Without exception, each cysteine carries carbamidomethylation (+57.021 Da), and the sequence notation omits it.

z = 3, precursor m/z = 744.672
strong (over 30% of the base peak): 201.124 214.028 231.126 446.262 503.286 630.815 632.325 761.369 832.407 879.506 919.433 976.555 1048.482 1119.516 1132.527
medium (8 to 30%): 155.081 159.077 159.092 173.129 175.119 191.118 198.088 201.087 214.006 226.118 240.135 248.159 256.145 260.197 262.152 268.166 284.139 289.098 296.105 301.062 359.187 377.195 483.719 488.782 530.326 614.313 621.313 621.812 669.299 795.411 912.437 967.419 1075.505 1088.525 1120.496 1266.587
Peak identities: 155.081 (int GP) | 159.077 (int SA) | 159.092 (W immonium) | 201.087 (int AE) | 240.135 (b2-H2O) | 248.159 (y2) | 256.145 (int PW-CO) | 284.139 (int PW) | 289.098 (int CQ) | 377.195 (b3-H2O) | 446.262 (y4) | 483.719 (b7 2+) | 503.286 (y5) | 614.313 (y6-H2O) | 632.325 (y6) | 761.369 (y7) | 832.407 (y8) | 919.433 (y9) | 1048.482 (y10) | 1119.516 (y11) | 1266.587 (y12)
Possible identities:
1) EKHPWCQFAESAEEGPTTK	99%
Modifications: only the fixed ones; Molecular formula: C97H142N26O33S; Calculated monoisotopic mass: 2230.9953 Da; Intensity explained: 48%; Protein: Beta-ureidopropionase (DPMN_001585, A0A9D4RQZ1); Organism: Dreissena polymorpha; Stretches of unproven order: E1-Q7, P16-T17, T18-K19

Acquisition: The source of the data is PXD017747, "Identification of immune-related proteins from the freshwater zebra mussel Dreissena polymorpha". The analysed material came from Dreissena polymorpha. Protease used: trypsin. Acquired on Q Exactive HF.